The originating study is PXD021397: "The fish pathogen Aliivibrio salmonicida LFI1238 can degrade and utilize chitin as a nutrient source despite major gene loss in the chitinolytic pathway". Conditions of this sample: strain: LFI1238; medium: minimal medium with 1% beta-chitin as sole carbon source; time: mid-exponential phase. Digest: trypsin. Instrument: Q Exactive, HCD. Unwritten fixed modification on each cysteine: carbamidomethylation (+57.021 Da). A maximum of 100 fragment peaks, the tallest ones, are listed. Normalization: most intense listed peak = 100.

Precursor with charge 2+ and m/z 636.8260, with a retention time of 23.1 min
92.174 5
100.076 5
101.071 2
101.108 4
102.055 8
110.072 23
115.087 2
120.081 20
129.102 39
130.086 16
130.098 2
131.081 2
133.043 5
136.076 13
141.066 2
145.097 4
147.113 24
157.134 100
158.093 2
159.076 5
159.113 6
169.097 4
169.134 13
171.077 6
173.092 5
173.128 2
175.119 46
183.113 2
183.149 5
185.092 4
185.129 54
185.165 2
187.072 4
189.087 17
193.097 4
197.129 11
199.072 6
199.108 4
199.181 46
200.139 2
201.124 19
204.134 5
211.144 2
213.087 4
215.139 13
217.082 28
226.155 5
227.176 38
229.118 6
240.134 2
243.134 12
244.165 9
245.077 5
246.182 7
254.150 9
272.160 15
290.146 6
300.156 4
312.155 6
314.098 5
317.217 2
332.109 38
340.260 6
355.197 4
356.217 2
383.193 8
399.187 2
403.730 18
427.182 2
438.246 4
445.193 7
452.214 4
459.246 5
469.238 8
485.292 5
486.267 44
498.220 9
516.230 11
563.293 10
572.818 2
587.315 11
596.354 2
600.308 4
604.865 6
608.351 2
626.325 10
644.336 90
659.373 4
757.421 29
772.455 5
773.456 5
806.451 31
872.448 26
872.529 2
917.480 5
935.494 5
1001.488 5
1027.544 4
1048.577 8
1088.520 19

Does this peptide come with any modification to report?
No, nothing to report.

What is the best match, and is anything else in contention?
ALSEDIGTPVDR
Confidence in the match: high

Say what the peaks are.
102.06 -> E immonium, 131.08 -> int. GT-CO, 141.07 -> int. GT-H2O, 157.13 -> a2, 158.09 -> y1-NH3, 159.08 -> int. GT, 169.13 -> int. PV-CO, 173.13 -> int. LS-CO, 175.12 -> y1, 183.11 -> int. LS-H2O, 185.13 -> b2, 189.09 -> int. SE-CO, 197.13 -> int. PV, 199.07 -> int. SE-H2O, 199.11 -> int. TP, 201.12 -> int. LS, 217.08 -> int. SE, 229.12 -> int. DI, 244.17 -> a3, 245.08 -> int. ED, 254.15 -> b3-H2O, 272.16 -> b3, 290.15 -> y2, 312.16 -> int. PVD, 314.10 -> int. SED-H2O, 332.11 -> int. SED, 355.20 -> int. GTPV, 383.19 -> b4-H2O, 445.19 -> int. LSED, 469.24 -> y4-NH3, 486.27 -> y4, 498.22 -> b5-H2O, 516.23 -> b5, 587.32 -> y5, 626.33 -> y6-H2O, 644.34 -> y6, 757.42 -> y7, 872.45 -> y8, 1001.49 -> y9, 1088.52 -> y10